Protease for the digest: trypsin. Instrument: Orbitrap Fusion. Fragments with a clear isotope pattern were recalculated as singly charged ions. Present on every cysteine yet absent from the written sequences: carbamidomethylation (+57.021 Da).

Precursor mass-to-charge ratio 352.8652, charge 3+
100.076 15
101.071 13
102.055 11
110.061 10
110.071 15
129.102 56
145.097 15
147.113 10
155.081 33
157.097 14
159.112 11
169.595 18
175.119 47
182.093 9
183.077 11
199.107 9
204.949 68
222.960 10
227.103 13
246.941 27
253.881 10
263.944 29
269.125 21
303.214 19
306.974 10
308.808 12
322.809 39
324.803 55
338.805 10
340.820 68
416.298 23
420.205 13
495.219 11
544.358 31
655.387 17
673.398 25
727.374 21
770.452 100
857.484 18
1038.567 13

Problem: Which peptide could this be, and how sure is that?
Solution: QASPEQIKR (confident)

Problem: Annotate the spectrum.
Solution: a1 = 101.07, E immonium = 102.06, y1 = 175.12, b2-H2O = 182.09, b2-NH3 = 183.08, b3-H2O = 269.13, y2 = 303.21, y3 = 416.30, b5-H2O = 495.22, y4 = 544.36, y5-H2O = 655.39, y5 = 673.40, y6 = 770.45, y7 = 857.48

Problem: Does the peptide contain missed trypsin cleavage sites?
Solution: The missed-cleavage count is 1, with no cut after K8.

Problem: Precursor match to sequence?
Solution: The m/z calculates to 352.8647, so the error is +1.3 ppm.

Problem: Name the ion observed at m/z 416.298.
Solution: Ion y3 is the peak at m/z 416.298: the last 3 residues (IKR), charge 1+.

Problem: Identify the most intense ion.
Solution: The ion observed at m/z 770.452 is y6. It represents the last 6 residues (PEQIKR), charge 1+.